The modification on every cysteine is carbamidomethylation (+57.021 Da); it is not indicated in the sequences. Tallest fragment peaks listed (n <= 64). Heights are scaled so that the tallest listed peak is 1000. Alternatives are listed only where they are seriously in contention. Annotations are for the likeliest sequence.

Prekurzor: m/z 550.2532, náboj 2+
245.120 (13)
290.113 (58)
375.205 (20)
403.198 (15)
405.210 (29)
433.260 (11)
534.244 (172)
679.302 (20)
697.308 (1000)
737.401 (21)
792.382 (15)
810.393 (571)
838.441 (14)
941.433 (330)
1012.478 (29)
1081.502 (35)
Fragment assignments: 405.21 (y3 +ETR) | 534.24 (y4 +E) | 697.31 (y5 +Y) | 810.39 (y6 +I) | 941.43 (y7 +M) | 1012.48 (y8 +A) | 290.11 (b3 +SAM) | 403.20 (b4 +I) | 679.30 (y5-H2O) | 792.38 (y6-H2O) | 375.21 (a4)
Candidate sequences:
#1 SAMIYEETR	firm
Explained intensity: 96%
Backbone bonds with an ion: 6 of 8
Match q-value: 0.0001
Protein: Histone H4 (PDIGIT_LOCUS14321, A0A9W4UFF2)
Cleavage: one end was not made by the enzyme
Order not fixed by the main ion series: E7-R9

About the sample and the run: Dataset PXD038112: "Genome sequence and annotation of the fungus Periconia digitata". Species of origin: Periconia digitata. Sample conditions: strain: Y3 (CNCM I-4278); material: mycelium. Proteins were cut into peptides with trypsin. Analysis was carried out on timsTOF Pro.